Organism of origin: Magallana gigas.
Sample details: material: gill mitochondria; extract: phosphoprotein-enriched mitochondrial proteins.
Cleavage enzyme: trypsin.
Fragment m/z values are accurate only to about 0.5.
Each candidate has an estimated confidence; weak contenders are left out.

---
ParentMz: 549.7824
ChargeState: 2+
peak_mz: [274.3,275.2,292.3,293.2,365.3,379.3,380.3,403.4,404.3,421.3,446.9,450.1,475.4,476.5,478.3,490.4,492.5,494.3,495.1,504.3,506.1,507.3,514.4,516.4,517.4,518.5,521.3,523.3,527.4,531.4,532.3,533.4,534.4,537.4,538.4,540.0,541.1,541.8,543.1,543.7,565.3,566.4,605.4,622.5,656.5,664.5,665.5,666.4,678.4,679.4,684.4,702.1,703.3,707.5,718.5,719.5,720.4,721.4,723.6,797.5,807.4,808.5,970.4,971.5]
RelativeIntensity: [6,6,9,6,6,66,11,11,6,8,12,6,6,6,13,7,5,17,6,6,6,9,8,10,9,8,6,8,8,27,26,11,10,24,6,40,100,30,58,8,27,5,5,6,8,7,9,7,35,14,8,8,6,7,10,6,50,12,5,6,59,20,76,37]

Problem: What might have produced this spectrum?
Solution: KYELADFGR
Certainty: near certain

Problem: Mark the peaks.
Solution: [(541.1, "precursor-H2O++"), (970.4, "y8"), (379.3, "y3"), (807.4, "y7"), (720.4, "b6"), (971.5, "y8 13C"), (678.4, "y6"), (565.3, "y5"), (808.5, "y7 13C"), (494.3, "y4"), (679.4, "y6 13C"), (721.4, "b6 13C"), (380.3, "y3 13C"), (516.4, "b4-H2O"), (292.3, "b2"), (421.3, "b3"), (495.1, "y4 13C"), (605.4, "b5"), (566.4, "y5 13C")]